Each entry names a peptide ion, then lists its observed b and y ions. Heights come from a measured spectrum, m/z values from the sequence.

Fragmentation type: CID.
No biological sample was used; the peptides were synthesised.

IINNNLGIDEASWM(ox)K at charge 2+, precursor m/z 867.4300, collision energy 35
294.148 : 41 y2
341.218 : 29 b3
441.687 : 1 y7^2
455.261 : 35 b4
480.228 : 101 y3
498.229 : 1 y8^2
526.740 : 1 y9^2
567.260 : 292 y4
569.304 : 83 b5
583.282 : 1 y10^2
638.297 : 161 y5
640.303 : 4 y11^2
682.388 : 167 b6
697.324 : 13 y12^2
739.410 : 37 b7
754.346 : 314 y13^2
767.339 : 149 y6
810.888 : 58 y14^2
852.494 : 100 b8
882.366 : 506 y7
967.521 : 52 b9
995.450 : 141 y8
1052.472 : 999 y9
1096.563 : 44 b10
1165.556 : 283 y10
1167.600 : 83 b11
1254.632 : 34 b12
1279.599 : 116 y11
1393.642 : 98 y12
1440.712 : 32 b13
1507.685 : 106 y13
1587.747 : 41 b14

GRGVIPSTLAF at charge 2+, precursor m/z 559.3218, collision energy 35
166.086 : 16 y1
214.130 : 1 b2
237.123 : 54 y2
242.156 : 1 b5^2
271.151 : 1 b3
290.682 : 1 b6^2
350.207 : 7 y3
370.220 : 13 b4
384.722 : 12 b8^2
441.264 : 215 b9^2
451.255 : 5 y4
476.782 : 999 b10^2
483.304 : 253 b5
530.811 : 3 y10^2
538.287 : 4 y5
580.357 : 5 b6
635.340 : 203 y6
667.389 : 10 b7
748.424 : 10 y7
768.436 : 37 b8
847.492 : 1 y8
881.520 : 121 b9
904.514 : 1 y9
952.557 : 43 b10

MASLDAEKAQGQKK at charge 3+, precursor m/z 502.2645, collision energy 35
147.113 : 6 y1
202.137 : 2 y3^2
203.085 : 72 b2
230.648 : 1 y4^2
275.208 : 11 y2
290.117 : 20 b3
294.677 : 3 y5^2
330.195 : 14 y6^2
394.243 : 29 y7^2
403.201 : 10 b4
403.266 : 10 y3
423.705 : 52 b8^2
458.764 : 38 y8^2
459.223 : 32 b9^2
460.288 : 38 y4
494.283 : 74 y9^2
518.228 : 11 b5
523.253 : 8 b10^2
551.763 : 156 b11^2
551.796 : 156 y10^2
588.346 : 29 y5
589.265 : 9 b6
608.338 : 96 y11^2
651.854 : 923 y12^2
659.383 : 28 y6
679.840 : 32 b13^2
687.373 : 999 y13^2
718.308 : 12 b7
787.478 : 7 y7
846.403 : 1 b8
916.521 : 1 y8
917.440 : 3 b9
987.558 : 1 y9
1045.498 : 2 b10
1230.578 : 1 b12

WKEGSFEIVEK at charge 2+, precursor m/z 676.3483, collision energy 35
276.155 : 26 y2
309.179 : 1 y5^2
315.182 : 114 b2
368.177 : 1 b6^2
375.224 : 47 y3
426.229 : 21 y7^2
444.224 : 140 b3
488.308 : 59 y4
489.240 : 12 b8^2
501.246 : 12 b4
519.261 : 5 y9^2
538.774 : 3 b9^2
583.309 : 235 y10^2
588.278 : 28 b5
603.295 : 7 b10^2
617.350 : 29 y5
735.346 : 12 b6
764.419 : 66 y6
851.451 : 55 y7
864.389 : 41 b7
908.472 : 392 y8
977.473 : 49 b8
1037.515 : 999 y9
1076.541 : 69 b9
1165.610 : 25 y10
1205.584 : 59 b10